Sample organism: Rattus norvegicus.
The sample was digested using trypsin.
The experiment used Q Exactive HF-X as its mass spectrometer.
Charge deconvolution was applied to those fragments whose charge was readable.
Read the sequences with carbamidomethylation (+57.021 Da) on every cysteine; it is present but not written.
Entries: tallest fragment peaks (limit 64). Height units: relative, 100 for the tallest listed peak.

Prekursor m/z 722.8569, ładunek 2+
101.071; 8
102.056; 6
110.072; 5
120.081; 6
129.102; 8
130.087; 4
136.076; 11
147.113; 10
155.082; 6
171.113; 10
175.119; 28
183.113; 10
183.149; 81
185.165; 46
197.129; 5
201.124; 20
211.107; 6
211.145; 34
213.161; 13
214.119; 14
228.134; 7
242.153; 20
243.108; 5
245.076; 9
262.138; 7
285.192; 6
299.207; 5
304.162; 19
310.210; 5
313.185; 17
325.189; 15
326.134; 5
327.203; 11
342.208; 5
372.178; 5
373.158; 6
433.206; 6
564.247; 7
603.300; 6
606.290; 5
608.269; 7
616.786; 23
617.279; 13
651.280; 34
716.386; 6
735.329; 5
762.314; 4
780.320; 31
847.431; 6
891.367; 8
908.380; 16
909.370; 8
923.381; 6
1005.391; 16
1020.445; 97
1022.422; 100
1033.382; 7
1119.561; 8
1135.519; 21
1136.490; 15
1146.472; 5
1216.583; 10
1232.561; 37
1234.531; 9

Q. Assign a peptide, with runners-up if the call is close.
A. LVPLNQESMEER, 99%

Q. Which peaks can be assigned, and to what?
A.
  101.071 imm(Q)
  102.056 imm(E)
  175.119 y1
  183.149 int PL-CO
  185.165 a2
  197.129 int VP
  211.145 int PL
  213.161 b2
  228.134 int LN
  243.108 int NQ
  304.162 y2
  310.210 b3
  325.189 int PLN
  433.206 y3
  564.247 y4
  608.269 y10-NH3++
  616.786 y10++
  651.280 y5
  762.314 y6-H2O
  780.320 y6
  908.380 y7
  1005.391 y8-NH3
  1022.422 y8
  1135.519 y9
  1232.561 y10

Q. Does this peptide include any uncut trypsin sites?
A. Zero missed sites.